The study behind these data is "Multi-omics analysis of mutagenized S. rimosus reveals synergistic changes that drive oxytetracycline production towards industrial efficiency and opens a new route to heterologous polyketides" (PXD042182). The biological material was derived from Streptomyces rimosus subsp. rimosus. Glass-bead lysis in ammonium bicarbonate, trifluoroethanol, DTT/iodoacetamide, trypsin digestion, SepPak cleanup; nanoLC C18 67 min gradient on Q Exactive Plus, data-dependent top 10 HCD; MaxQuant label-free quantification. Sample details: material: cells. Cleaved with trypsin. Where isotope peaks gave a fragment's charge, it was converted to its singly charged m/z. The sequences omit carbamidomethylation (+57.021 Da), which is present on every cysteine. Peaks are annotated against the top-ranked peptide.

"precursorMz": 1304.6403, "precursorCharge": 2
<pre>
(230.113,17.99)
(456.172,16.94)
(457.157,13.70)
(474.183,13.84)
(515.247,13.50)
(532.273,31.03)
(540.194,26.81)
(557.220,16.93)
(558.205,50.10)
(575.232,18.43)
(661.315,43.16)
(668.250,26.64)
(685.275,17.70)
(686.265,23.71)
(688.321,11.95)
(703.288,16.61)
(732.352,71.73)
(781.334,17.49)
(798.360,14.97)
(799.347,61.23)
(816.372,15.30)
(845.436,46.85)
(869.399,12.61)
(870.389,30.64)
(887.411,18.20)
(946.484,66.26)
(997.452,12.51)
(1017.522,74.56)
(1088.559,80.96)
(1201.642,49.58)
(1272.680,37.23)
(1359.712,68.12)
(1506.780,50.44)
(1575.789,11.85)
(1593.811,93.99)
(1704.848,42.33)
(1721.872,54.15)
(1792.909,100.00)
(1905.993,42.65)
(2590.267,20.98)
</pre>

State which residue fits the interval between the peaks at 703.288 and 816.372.
The spacing comes out at 113.084. That corresponds to leucine or isoleucine (L/I), residue mass 113.084.

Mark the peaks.
y4 = 532.273 | y5 +E = 661.315 | y6 +A = 732.352 | y7 +L = 845.436 | y8 +T = 946.484 | y9 +A = 1017.522 | y10 +A = 1088.559 | y11 +L = 1201.642 | y12 +A = 1272.680 | y13 +S = 1359.712 | y14 +F = 1506.780 | y15 +S = 1593.811 | y16 +Q = 1721.872 | y17 +A = 1792.909 | y18 +L = 1905.993 | b2 +QT = 230.113 | b4 +ED = 474.183 | b5 +T = 575.232 | b6 +Q = 703.288 | b7 +L = 816.372 | b8 +A = 887.411 | y4-NH3 = 515.247 | y15-H2O = 1575.789 | y16-NH3 = 1704.848 | b4-H2O = 456.172 | b4-NH3 = 457.157 | b5-H2O = 557.220 | b5-NH3 = 558.205 | b6-H2O = 685.275 | b6-NH3 = 686.265 | b7-H2O = 798.360 | b7-NH3 = 799.347 | b8-H2O = 869.399 | b8-NH3 = 870.389 | b9-H2O = 997.452

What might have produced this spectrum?
QTEDTQLAQSFSALAATLAEQEQK
P(correct): 0.99

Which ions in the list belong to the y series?
y4, y5, y6, y7, y8, y9, y10, y11, y12, y13, y14, y15, y16, y17 and y18.

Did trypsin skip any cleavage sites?
No site was missed.